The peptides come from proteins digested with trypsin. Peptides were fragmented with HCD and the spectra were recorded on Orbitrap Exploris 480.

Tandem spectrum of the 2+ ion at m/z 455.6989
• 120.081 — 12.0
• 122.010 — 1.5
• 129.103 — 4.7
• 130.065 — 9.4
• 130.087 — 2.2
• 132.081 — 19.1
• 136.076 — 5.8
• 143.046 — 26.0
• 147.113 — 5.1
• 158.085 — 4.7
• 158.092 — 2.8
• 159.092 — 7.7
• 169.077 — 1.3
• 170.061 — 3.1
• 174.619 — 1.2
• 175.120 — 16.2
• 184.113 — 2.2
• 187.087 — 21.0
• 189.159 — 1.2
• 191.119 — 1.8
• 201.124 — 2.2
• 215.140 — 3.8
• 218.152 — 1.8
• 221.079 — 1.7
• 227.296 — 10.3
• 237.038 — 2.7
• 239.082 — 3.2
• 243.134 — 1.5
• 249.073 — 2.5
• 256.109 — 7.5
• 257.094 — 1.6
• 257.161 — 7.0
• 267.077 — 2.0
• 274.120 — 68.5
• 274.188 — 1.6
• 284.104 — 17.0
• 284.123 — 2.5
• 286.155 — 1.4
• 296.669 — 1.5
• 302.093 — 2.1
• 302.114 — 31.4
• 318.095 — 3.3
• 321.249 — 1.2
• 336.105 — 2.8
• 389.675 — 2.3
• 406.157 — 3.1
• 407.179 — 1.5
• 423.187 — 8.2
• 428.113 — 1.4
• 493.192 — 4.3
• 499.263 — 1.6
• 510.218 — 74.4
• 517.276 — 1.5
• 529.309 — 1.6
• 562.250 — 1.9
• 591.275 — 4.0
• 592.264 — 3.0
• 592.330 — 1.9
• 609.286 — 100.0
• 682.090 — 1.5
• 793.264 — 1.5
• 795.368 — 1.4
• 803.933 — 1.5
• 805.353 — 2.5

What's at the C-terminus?
Arginine (R)

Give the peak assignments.
609.286  y5+
510.218  y4+
274.120  a2+
302.114  b2+
284.104  b2-H2O+
175.120  y1+
423.187  y3+
159.092  W immonium
257.161  y2-NH3+
493.192  y4-NH3+
591.275  y5-H2O+
318.095  internal VSC[Methylthio]-H2O
406.157  y3-NH3+
592.264  y5-NH3+
158.092  y1-NH3+
336.105  internal VSC[Methylthio]
237.038  internal SC[Methylthio]
249.073  internal C[Methylthio]V
389.675  y6-NH3++
221.079  internal C[Methylthio]V-CO
274.188  y2+
286.155  internal WV
795.368  y6+

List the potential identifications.
1. DWVSC[Methylthio]VR (prob. 0.99)